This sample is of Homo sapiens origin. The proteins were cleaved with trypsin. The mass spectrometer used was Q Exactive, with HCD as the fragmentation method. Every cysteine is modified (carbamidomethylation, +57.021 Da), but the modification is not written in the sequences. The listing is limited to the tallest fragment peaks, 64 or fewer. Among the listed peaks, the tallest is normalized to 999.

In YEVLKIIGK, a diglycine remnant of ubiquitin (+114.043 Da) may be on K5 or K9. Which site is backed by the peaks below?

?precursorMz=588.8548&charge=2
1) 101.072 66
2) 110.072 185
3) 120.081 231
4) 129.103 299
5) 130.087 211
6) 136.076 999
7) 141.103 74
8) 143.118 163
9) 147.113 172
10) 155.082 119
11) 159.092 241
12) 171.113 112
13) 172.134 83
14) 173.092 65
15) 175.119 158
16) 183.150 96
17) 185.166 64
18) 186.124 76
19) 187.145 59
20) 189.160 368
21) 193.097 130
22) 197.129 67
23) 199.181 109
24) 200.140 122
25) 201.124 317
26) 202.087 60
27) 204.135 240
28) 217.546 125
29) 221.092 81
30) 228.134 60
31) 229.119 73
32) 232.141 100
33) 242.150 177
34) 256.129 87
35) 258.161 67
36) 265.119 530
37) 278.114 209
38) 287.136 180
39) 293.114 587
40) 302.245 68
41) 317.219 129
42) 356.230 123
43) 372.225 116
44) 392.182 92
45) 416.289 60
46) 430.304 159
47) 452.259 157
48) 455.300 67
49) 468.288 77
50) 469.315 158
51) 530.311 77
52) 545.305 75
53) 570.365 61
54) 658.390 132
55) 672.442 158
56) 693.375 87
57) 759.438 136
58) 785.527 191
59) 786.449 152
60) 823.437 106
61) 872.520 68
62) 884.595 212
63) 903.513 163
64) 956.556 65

The modification is on K5: YEVLK[+114.0429]IIGK. The assignment to K5 agrees with y1 at 147.113, y2 at 204.135 and y4 at 430.304, while the assignment to K9 does not.

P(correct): 0.99
Identified fragments: {"147.11": "y1", "204.14": "y2", "317.22": "y3", "430.30": "y4", "672.44": "y5", "785.53": "y6", "884.60": "y7", "293.11": "b2", "392.18": "b3", "129.10": "y1-H2O", "130.09": "y1-NH3", "186.12": "y2-H2O", "956.56": "b7-NH3", "265.12": "a2", "455.30": "VLK[+114.0429] internal", "469.32": "LK[+114.0429]I internal", "136.08": "Y immonium"}